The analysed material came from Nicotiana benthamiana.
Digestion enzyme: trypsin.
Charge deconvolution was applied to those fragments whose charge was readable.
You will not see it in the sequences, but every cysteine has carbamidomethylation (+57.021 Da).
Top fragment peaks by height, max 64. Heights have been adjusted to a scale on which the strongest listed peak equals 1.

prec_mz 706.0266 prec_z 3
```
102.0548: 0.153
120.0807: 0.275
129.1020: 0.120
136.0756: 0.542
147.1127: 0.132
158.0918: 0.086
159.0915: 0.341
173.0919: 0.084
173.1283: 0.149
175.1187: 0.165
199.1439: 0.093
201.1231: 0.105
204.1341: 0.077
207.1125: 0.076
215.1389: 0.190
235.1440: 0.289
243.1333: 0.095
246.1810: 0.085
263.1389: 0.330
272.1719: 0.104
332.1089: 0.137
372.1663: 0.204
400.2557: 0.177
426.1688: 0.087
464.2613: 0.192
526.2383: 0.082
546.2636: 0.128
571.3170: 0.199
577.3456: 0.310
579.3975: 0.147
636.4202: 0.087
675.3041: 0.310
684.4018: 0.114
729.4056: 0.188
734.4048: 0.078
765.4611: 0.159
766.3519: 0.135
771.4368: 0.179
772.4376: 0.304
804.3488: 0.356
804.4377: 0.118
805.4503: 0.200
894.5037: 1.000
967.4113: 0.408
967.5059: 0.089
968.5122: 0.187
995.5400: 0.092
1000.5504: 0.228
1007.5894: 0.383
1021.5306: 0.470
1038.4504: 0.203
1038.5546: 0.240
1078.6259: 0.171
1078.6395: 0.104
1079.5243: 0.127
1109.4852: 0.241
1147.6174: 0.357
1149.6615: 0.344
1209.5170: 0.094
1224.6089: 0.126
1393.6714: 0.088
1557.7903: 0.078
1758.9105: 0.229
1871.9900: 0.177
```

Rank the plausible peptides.
1) RIPLVGEELAAYEEEQNR, probability 99%

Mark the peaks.
894.5037 (b8), 136.0756 (imm Y), 967.4113 (y7), 1007.5894 (b9), 804.3488 (y6), 1149.6615 (b11), 675.3041 (y5), 1109.4852 (y9), 1038.4504 (y8), 1078.6259 (b10), 175.1187 (y1), 765.4611 (b7), 102.0548 (imm E), 579.3975 (b5), 546.2636 (y4), 636.4202 (b6), 158.0918 (y1-NH3)

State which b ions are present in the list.
b5, b6, b7, b8, b9, b10 and b11.

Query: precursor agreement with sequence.
Calculation gives m/z 706.0272, hence an error of -0.8 ppm.